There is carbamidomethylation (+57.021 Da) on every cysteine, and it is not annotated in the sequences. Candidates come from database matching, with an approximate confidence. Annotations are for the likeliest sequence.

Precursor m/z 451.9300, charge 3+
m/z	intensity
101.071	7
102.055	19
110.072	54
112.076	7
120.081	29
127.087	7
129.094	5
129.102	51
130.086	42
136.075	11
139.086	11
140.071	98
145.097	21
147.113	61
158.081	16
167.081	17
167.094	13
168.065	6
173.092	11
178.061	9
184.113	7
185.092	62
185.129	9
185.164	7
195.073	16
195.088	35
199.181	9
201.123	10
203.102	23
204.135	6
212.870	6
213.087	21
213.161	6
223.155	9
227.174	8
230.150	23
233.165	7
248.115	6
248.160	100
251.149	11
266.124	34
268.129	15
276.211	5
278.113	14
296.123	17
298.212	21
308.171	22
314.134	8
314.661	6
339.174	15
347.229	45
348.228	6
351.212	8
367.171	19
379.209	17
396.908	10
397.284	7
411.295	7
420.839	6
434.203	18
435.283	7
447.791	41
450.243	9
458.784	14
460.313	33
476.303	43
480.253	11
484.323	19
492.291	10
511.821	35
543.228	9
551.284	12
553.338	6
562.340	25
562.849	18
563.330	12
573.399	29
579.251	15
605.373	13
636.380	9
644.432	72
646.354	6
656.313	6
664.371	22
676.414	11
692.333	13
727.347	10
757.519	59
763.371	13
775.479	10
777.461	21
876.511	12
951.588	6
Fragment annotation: 147.11 = y1 | 248.16 = y2 | 347.23 = y3 | 460.31 = y4 | 573.40 = y5 | 644.43 = y6 | 757.52 = y7 | 447.79 = y8^2 | 951.59 = y9 | 476.30 = y9^2 | 511.82 = y10^2 | 562.34 = y11^2 | 129.10 = y1-H2O | 130.09 = y1-NH3 | 230.15 = y2-H2O | 553.34 = y11-H2O^2 | 213.09 = b2-H2O | 314.13 = b3-H2O | 579.25 = b6-H2O | 692.33 = b7-H2O | 763.37 = b8-H2O | 102.06 = a1 | 203.10 = a2 | 145.10 = int TA-CO | 167.09 = int GH-CO | 173.09 = int TA | 185.13 = int LA | 185.16 = int LV-CO | 195.09 = int GH | 199.18 = int LL-CO | 201.12 = int VT | 213.16 = int LV | 223.16 = int HL-CO | 227.17 = int LL | 251.15 = int HL | 266.12 = int AGH | 298.21 = int LAL | 308.17 = int GHL | 367.17 = int TAGH | 379.21 = int AGHL | 411.30 = int LALL | 110.07 = immonium H
Possible sequences:
#1 ETTAGHLALLVTK | 99%
Modified residues: none | Calculated mass: 1352.7664 Da | Precursor mass error: +1.3 ppm | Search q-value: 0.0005 | Precursor neutral mass: 1352.768 Da | Order not shown by the fragments: E1-T2

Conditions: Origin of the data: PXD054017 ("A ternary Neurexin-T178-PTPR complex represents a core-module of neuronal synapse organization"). Organisms in this study: Mus musculus and Rattus norvegicus. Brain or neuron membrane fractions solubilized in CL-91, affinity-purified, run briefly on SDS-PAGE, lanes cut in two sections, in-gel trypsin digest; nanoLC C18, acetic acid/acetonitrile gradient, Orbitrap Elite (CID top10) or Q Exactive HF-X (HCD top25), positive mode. Protease used: trypsin.